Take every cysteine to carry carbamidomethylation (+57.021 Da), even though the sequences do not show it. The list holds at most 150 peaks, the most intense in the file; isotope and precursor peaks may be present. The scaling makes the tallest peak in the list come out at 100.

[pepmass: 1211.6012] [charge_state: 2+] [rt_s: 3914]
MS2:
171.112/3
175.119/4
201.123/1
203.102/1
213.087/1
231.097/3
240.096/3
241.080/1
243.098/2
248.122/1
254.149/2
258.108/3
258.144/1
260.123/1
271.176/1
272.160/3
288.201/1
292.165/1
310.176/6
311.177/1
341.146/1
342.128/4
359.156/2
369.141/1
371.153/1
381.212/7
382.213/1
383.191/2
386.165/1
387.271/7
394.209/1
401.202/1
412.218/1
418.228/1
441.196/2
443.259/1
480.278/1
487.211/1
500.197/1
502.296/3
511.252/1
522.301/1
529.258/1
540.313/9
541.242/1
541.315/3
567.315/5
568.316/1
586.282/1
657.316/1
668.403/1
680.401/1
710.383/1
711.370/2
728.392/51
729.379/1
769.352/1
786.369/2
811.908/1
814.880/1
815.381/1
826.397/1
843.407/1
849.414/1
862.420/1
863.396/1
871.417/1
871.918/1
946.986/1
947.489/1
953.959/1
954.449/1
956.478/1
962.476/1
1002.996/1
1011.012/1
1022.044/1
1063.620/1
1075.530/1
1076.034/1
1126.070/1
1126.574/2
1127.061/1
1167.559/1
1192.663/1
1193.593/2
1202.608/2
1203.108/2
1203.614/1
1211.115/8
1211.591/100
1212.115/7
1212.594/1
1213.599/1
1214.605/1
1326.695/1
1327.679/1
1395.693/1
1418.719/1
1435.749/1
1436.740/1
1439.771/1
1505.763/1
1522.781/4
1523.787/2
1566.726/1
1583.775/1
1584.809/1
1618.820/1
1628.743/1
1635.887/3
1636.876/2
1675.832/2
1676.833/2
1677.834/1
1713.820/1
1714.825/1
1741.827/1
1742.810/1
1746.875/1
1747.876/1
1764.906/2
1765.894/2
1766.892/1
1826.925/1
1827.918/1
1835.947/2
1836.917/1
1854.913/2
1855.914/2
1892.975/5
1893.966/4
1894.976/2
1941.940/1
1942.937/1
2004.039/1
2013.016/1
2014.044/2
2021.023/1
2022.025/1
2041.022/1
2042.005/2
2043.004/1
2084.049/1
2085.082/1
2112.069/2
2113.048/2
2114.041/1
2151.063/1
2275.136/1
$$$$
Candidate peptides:
  AVTEQGAELSNEERNLLSVAYK as its M+1 isotope	0.90
PTMs: none | Formula: C103H169N29O38 | Monoisotopic mass: 2420.2183 Da | Matched intensity: 33% | Cleavages seen: 18 of 21 | Observed mass: 2421.188 Da (M+1 peak) | Residues whose order the peaks leave open: A1-V2, N11-E12, R14-N15
Labelled peaks: y2 (310.18), y3 (381.21), y4 (480.28), y5 (567.32), y6 (680.40), y9 (1063.62), y10 (1192.66), y12 (1435.75), y13 (1522.78), y14 (1635.89), y15 (1764.91), y16 (1835.95), y17 (1892.98), y17++ (946.99), y18 (2021.02), y18++ (1011.01), y19++ (1075.53), y20++ (1126.07), b2 (171.11), b3 (272.16), b4 (401.20), b5 (529.26), b6 (586.28), b7 (657.32), b8 (786.37), b15 (1628.74), b15++ (814.88), b16 (1741.83), b16++ (871.42), b17 (1854.91), b18 (1941.94), b19 (2041.02), b20 (2112.07), b21 (2275.14), y2-H2O (292.17), y12-NH3 (1418.72), y13-NH3 (1505.76), y14-NH3 (1618.82), y15-H2O (1746.88), y15-NH3 (1747.88), b3-H2O (254.15), b4-H2O (383.19), b5-H2O (511.25), b16-H2O++ (862.42), b17-H2O (1836.92), b18-H2O++ (962.48), a17 (1826.93), a19 (2013.02), a20 (2084.05), p-NH3++ (1202.61), p++ (1211.12), GAE-H2O internal (240.10), GAE internal (258.11), SVA internal (258.14), TEQ-H2O internal (341.15), TEQ internal (359.16), EQGA internal (386.17), y2 M+1 (311.18), y3 M+1 (382.21), y5 M+1 (568.32), b15++ M+1 (815.38), b16++ M+1 (871.92), y17++ M+1 (947.49), y19++ M+1 (1076.03), y20++ M+1 (1126.57), p-NH3++ M+1 (1203.11), p-NH3++ M+2 (1203.61), y13 M+1 (1523.79), a17 M+1 (1827.92), b17 M+1 (1855.91), y17 M+1 (1893.97), y17 M+2 (1894.98), b18 M+1 (1942.94), y18 M+1 (2022.03)

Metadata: Species of origin: Homo sapiens. Experimental condition: clinical group: rheumatoid arthritis; material: CD4+ T cells; treatment: tocilizumab; time: 4 months; method: LC-MS/MS Q Exactive. The enzyme used for digestion was trypsin. Fragmentation by HCD.